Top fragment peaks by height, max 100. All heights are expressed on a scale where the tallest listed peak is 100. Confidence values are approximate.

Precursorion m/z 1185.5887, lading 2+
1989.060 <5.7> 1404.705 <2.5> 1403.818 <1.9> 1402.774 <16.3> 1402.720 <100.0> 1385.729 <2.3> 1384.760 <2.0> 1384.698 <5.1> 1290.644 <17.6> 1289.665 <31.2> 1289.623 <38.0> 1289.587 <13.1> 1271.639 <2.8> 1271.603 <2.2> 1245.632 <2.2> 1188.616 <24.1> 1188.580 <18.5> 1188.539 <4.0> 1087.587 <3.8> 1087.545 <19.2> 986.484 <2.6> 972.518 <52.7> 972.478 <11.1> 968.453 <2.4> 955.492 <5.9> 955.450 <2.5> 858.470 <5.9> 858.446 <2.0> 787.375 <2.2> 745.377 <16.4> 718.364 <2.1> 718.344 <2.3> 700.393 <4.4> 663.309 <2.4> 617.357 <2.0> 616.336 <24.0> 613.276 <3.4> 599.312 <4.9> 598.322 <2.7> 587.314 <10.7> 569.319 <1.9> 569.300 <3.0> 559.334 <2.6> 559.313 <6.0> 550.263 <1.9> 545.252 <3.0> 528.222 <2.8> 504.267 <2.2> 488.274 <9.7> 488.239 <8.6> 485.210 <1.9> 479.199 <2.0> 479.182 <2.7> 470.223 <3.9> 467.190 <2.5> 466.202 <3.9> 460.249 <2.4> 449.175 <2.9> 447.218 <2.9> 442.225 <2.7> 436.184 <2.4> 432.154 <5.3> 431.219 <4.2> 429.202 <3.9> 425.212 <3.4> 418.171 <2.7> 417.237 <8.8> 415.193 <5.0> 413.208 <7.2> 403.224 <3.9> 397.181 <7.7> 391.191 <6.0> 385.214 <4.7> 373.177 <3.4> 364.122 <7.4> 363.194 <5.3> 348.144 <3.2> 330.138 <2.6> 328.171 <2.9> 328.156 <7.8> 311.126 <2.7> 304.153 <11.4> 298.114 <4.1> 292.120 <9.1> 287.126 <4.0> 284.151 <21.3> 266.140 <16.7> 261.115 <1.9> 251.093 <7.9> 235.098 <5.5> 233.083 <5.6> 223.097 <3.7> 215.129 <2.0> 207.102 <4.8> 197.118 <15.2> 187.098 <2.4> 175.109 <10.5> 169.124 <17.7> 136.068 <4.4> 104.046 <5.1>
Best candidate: YSMPVSFGVLTTDNIEQAIER
Confidence: 99%
Other contenders: none in contention
Chemical formula: C104H164N26O35S | Calculated mass: 2369.1573 Da | Precursor mass error: +2.3 ppm | Explained intensity: 42% | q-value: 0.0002 | Protein: 6,7-dimethyl-8-ribityllumazine synthase (ribH, O24854) | Position in protein: 108-128 | Protein's organism: Helicobacter pylori | Neutral mass: 2369.163 Da | Order not shown by the fragments: Y1-M3, V5-V9, I19-R21
Ion assignments:
m/z 417.237: y3 +IER
m/z 488.274: y4 +A
m/z 616.336: y5 +Q
m/z 745.377: y6 +E
m/z 858.470: y7 +I
m/z 972.518: y8 +N
m/z 1087.545: y9 +D
m/z 1188.580: y10 +T
m/z 1289.623: y11 +T
m/z 1402.720: y12 +L
m/z 1989.060: y18
m/z 479.199: b4
m/z 968.453: b9
m/z 598.322: y5-H2O
m/z 599.312: y5-NH3
m/z 955.492: y8-NH3
m/z 1271.639: y11-H2O
m/z 1384.698: y12-H2O
m/z 328.171: MPV internal
m/z 587.314: PVSFGV internal

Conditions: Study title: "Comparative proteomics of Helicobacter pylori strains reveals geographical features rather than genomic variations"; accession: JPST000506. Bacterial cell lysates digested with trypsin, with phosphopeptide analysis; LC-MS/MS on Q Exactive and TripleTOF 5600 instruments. Sample details: organism: Helicobacter pylori. Protein cleavage by trypsin.